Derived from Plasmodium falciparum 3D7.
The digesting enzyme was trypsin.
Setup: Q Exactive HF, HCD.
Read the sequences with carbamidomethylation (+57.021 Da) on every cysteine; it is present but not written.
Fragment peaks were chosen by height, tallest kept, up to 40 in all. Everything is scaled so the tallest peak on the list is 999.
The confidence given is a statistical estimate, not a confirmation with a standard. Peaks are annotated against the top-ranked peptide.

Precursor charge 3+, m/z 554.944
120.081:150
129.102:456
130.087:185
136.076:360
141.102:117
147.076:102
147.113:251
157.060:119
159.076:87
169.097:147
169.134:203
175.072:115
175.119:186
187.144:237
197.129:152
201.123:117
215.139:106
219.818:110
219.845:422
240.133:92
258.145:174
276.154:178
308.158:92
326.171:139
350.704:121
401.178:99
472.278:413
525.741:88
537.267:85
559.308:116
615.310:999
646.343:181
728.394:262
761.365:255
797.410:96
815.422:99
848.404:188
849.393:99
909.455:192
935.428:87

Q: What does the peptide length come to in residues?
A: Residue count: 15.

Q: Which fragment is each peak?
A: y1 +K = 147.11 | y2 +E = 276.15 | y4 +PV = 472.28 | y5 +S = 559.31 | y6 +S = 646.34 | y7 +D = 761.37 | y8 +S = 848.40 | y9 +S = 935.43 | b2 +TI = 215.14 | b5 +RED = 615.31 | b5++ = 308.16 | b6 +I = 728.39 | b7 +S = 815.42 | y1-H2O = 129.10 | y1-NH3 = 130.09 | y2-H2O = 258.15 | b2-H2O = 197.13 | b7-H2O = 797.41 | a2 = 187.14 | int SS-CO = 147.08 | int SS-H2O = 157.06 | int SS = 175.07 | int IS = 201.12 | int PVE = 326.17 | int RED = 401.18

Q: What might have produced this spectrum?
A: TIREDISSDSSPVEK
Estimated confidence: high, 99%

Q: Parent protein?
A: Heat shock protein 90, putative (PF3D7_1443900, Q8IL32), residues 87 to 101.